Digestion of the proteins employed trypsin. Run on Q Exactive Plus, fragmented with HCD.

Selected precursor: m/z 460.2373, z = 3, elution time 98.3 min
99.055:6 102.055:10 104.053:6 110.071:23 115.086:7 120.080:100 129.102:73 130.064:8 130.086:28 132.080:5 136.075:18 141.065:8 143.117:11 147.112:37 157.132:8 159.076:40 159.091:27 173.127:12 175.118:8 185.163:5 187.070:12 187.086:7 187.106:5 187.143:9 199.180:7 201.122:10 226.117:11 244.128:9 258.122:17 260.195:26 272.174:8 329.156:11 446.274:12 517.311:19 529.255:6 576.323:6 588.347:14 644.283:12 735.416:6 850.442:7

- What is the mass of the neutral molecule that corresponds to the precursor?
  1377.690 Da [(m/z − 1.00728) × 3].

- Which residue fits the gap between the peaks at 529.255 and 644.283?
  gap=115.028; residue=aspartate (D); residue mass=115.027

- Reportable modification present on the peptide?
  Reportable modification: yes; deamidation on N3.

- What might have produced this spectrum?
  DAN[+0.9840]KVDFAAWIK
Assignment confidence: good, 95%

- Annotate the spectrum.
  Imm-F 120.080, y(1)-H2O 129.102, y(1)-NH3 130.086, y(1) 147.112, a(2) 159.076, Imm-W 159.091, b(2) 187.070, int N[+0.9840]K 244.128, int AW 258.122, y(2) 260.195, int AAW 329.156, y(3) 446.274, y(4) 517.311, b(5) 529.255, y(5) 588.347, b(6) 644.283, y(6) 735.416, y(7) 850.442

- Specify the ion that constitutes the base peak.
  m/z: 120.080 | Ion: Imm-F | Description: the immonium ion of phenylalanine

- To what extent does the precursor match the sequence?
  The error is -2.0 ppm, given a calculated m/z of 460.2382.

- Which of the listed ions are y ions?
  y1, y2, y3, y4, y5, y6 and y7.